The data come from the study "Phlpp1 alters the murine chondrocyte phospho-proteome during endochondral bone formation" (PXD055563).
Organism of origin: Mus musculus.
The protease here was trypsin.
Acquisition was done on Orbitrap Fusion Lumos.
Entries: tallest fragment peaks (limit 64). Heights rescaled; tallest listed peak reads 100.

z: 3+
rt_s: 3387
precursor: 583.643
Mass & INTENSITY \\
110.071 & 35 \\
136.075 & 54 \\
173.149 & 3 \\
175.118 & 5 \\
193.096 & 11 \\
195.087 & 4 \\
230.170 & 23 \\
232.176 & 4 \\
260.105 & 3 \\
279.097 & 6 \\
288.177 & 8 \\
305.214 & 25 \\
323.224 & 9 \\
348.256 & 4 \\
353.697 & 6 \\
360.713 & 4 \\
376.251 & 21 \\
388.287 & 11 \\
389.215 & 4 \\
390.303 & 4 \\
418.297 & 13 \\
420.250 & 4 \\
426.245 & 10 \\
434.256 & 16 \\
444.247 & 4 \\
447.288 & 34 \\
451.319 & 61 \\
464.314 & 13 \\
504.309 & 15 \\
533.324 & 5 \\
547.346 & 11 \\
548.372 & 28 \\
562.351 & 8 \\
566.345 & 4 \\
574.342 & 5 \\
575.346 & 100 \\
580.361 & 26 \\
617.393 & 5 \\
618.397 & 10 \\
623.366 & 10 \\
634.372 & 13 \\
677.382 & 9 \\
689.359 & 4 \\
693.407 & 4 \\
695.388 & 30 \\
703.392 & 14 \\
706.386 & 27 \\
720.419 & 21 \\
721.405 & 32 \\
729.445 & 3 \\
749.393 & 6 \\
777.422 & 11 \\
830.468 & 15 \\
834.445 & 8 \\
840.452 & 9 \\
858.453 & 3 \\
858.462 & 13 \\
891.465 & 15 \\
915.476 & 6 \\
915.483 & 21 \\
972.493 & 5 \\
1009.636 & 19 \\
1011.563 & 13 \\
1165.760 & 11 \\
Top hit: (tmtpro)-AAQMAGGYDEK(tmtpro)
P(correct): 99%
PTMs: a TMTpro tag on the N-terminus and a TMTpro tag on K11 | Formula: C63[13C]14H123N15[15N]4O24S | Share of listed intensity explained: 50% | From protein: Collagen alpha-1(II) chain (Col2a1, P28481) | Taxon: Mus musculus | Neutral mass: 1747.907 Da | Peptide ends: one end was not made by the enzyme
Explained peaks: 451.319: y1 +K(tmtpro), 580.361: y2 +E, 695.388: y3 +D, 858.453: y4 +Y, 915.476: y5 +G, 972.493: y6 +G, 376.251: b1 +(tmtpro)-A, 447.288: b2 +A, 575.346: b3 +Q, 706.386: b4 +M, 777.422: b5 +A, 834.445: b6 +G, 891.465: b7 +G, 562.351: y2-H2O, 677.382: y3-H2O, 689.359: b4-NH3, 348.256: a1, 547.346: a3, 260.105: internal-QM, 279.097: internal-YD, 136.075: imm(Y), 305.214: tag ion